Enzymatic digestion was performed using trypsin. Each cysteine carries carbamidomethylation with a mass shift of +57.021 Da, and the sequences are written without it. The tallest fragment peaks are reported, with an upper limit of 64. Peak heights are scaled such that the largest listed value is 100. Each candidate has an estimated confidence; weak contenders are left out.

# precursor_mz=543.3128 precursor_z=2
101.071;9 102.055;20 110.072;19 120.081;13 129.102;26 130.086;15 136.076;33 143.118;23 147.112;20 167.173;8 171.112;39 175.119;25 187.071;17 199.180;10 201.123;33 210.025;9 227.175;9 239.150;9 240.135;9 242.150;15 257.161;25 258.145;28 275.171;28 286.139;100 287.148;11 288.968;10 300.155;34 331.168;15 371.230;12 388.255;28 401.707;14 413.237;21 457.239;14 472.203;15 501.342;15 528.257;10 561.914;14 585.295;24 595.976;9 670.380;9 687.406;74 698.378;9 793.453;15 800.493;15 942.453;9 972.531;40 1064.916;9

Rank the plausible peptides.
LGDIGEIIQK [firm]

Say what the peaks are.
mz,ion
101.071,imm(Q)
102.055,imm(E)
129.102,y1-H2O
130.086,y1-NH3
143.118,a2
147.112,y1
171.112,b2
187.071,internal GE
199.180,internal II-CO
227.175,internal II
242.150,internal IQ
257.161,y2-H2O
258.145,a3
275.171,y2
286.139,b3
300.155,internal IGE
371.230,y3-NH3
388.255,y3
413.237,internal IGEI
501.342,y4
585.295,b6
670.380,y6-NH3
687.406,y6
698.378,b7
793.453,b8-H2O
800.493,y7
972.531,y9

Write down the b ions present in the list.
b2, b3, b6 and b7.